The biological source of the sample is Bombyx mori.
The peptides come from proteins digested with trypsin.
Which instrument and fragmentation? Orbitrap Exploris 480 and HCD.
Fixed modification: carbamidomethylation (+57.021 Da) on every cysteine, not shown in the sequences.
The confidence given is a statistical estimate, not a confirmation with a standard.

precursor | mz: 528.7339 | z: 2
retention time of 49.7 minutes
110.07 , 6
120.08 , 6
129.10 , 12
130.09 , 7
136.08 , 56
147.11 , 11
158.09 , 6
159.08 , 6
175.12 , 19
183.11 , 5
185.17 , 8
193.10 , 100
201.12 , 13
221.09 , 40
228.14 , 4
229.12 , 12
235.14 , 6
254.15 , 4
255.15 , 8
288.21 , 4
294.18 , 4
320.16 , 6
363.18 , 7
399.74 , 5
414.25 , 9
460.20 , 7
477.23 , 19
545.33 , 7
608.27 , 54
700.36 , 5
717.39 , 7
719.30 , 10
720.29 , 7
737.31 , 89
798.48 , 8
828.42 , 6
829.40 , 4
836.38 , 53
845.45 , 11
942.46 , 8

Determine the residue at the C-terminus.
R, arginine.

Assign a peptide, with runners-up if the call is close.
GYVEMNGMR [0.99]

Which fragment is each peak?
a(2) at 193.10 | y(6) at 737.31 | imm. Y at 136.08 | y(5) at 608.27 | y(7) at 836.38 | b(2) at 221.09 | y(1) at 175.12 | y(4) at 477.23 | int(VE-CO) at 201.12 | int(VE) at 229.12 | y(6)-H2O at 719.30 | y(4)-NH3 at 460.20 | y(3) at 363.18 | y(6)-NH3 at 720.29 | b(3) at 320.16 | y(1)-NH3 at 158.09

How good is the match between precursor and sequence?
Computed m/z 528.7337, giving +0.4 ppm error.

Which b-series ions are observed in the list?
b2 and b3.

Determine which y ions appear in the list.
y1, y3, y4, y5, y6 and y7.

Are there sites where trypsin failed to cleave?
None present.